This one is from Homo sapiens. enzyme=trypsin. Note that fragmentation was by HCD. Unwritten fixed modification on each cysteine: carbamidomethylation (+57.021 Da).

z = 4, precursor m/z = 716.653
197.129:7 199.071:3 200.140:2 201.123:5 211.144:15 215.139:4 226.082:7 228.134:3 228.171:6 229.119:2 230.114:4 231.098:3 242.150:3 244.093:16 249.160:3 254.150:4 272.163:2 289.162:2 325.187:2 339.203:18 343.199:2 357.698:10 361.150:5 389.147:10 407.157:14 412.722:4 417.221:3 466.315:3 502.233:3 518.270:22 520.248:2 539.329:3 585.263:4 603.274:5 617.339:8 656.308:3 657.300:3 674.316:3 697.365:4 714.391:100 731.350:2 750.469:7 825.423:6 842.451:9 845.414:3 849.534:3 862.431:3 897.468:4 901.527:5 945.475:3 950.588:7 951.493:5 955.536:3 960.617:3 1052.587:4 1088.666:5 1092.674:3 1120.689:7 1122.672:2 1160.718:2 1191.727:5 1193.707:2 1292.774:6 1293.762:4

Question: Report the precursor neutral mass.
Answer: A neutral mass of 2862.583 Da follows from (m/z − 1.00728) × 4.

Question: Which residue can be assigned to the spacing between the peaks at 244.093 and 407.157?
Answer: It works out to 163.064, which fits tyrosine (Y) (residue mass 163.063).

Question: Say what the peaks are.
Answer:
y2+ +NR	289.16
y3+ +Q	417.22
y4+ +T	518.27
y5+ +V	617.34
y6+ +P	714.39
y6++	357.70
y7+ +Q	842.45
y8+ +L	955.54
y9+ +P	1052.59
y16++	901.53
b2+ +EN	244.09
b3+ +Y	407.16
b8+	862.43
y6-NH3+	697.37
y7-NH3+	825.42
y7-H2O++	412.72
b2-H2O+	226.08
b3-H2O+	389.15
b4-H2O+	502.23
b5-H2O+	603.27
b6-H2O+	674.32
b8-NH3+	845.41
b9-H2O+	945.48
internal VP	197.13
internal QV-CO	200.14
internal TV	201.12
internal PL	211.14
internal LT	215.14
internal QV	228.13
internal TQ	230.11
internal LQ	242.15
internal GLT-H2O	254.15
internal GLT	272.16
internal QPV	325.19
internal PLQ	339.20
internal LTAG	343.20
internal VRPL	466.32

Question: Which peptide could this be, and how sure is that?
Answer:
#1 ENYLTAGLTVGQVRPLVPLQPVTQNR (prob. 99%)